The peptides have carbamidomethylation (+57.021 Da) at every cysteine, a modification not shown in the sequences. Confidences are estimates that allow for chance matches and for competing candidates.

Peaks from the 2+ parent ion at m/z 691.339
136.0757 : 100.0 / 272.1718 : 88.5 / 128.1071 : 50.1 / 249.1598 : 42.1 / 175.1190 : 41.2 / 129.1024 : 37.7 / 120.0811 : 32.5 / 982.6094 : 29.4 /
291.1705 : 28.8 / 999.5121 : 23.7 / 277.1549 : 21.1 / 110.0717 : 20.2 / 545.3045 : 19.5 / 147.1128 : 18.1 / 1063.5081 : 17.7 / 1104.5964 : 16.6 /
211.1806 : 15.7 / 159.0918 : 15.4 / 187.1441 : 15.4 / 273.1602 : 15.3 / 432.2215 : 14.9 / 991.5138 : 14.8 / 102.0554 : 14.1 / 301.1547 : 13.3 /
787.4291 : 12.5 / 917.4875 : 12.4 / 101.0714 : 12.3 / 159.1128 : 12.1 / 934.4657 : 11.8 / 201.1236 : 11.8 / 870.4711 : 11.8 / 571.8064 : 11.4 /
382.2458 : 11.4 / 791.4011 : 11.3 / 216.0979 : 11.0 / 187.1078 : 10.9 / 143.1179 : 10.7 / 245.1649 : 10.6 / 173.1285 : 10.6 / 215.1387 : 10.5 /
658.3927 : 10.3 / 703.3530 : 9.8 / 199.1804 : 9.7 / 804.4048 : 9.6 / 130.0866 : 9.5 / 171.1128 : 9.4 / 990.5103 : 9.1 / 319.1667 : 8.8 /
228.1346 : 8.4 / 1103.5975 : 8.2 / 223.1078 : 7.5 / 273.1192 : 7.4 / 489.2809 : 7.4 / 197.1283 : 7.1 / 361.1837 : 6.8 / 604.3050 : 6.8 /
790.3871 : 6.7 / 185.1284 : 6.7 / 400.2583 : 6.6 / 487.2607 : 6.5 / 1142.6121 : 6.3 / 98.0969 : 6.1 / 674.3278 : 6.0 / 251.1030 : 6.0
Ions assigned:
- 175.1190: y1
- 361.1837: y3
- 432.2215: y4
- 545.3045: y5
- 273.1602: y5^2+
- 658.3927: y6
- 787.4291: y7
- 934.4657: y8
- 1063.5081: y9
- 319.1667: b2
- 273.1192: y2-NH3
- 870.4711: y8-CH4SO
- 999.5121: y9-CH4SO
- 301.1547: b2-H2O
- 128.1071: a1
- 291.1705: a2
- 102.0554: imm(E)
- 136.0757: imm(Y)
Call: [+42.0106]-LYEM[+15.9949]EILAADR, probability 80%
Precursor neutral mass: 1380.663 Da

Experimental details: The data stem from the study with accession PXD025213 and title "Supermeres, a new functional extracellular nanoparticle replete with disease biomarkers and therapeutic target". Taxon: Homo sapiens. Peptides were generated by digestion with trypsin. Fragmentation was carried out by HCD, with Q Exactive Plus as the instrument.